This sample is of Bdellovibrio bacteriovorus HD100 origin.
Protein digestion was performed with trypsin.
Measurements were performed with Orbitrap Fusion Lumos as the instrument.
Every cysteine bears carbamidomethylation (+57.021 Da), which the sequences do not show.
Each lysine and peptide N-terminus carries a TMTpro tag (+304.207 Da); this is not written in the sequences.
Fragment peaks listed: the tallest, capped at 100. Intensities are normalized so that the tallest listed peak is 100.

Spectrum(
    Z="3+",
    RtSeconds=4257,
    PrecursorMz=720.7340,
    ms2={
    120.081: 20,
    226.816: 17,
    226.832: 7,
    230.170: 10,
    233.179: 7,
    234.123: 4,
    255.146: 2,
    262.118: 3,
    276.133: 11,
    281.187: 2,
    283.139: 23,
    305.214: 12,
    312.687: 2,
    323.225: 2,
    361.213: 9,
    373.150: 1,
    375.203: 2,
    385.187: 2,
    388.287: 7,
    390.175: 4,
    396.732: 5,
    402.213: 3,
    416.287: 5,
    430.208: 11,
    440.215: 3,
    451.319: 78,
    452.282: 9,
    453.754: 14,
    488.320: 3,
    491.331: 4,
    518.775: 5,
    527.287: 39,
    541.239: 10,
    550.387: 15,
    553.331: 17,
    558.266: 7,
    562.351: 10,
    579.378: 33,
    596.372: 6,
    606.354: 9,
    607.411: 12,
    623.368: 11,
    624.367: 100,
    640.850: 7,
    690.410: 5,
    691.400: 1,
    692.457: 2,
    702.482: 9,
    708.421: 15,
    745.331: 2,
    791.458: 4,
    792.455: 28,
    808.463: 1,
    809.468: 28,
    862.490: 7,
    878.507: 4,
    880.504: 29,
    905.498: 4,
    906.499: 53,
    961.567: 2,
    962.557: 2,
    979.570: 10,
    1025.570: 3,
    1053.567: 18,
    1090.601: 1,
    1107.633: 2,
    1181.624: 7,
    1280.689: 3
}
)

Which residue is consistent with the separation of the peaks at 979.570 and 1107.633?
With a residue mass of 128.059, glutamine (Q) matches the gap of 128.063.

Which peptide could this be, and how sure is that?
1. FTAPANFQVATEQK (confidence 0.99)

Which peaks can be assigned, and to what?
- 624.37: b3
- 451.32: y1
- 906.50: b6
- 579.38: y2
- 880.50: y5
- 809.47: y4
- 792.46: b5
- 283.14: internal PAN
- 120.08: imm. F
- 1053.57: b7
- 553.33: b2
- 708.42: y3
- 305.21: whole tag
- 430.21: internal PANF
- 276.13: internal FQ
- 979.57: y6
- 562.35: y2-NH3
- 452.28: b1
- 606.35: b3-H2O
- 1181.62: b8
- 862.49: y5-H2O
- 558.27: internal PANFQ
- 596.37: a3
- 690.41: y3-H2O
- 878.51: a6
- 234.12: internal NF-CO
- 791.46: y4-H2O
- 390.18: internal NFQ
- 262.12: internal NF
- 1025.57: a7
- 1280.69: b9
- 1107.63: y7
- 961.57: y6-H2O
- 375.20: internal FQV
- 691.40: y3-NH3
- 1090.60: y7-NH3

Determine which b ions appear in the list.
b1, b2, b3, b5, b6, b7, b8 and b9.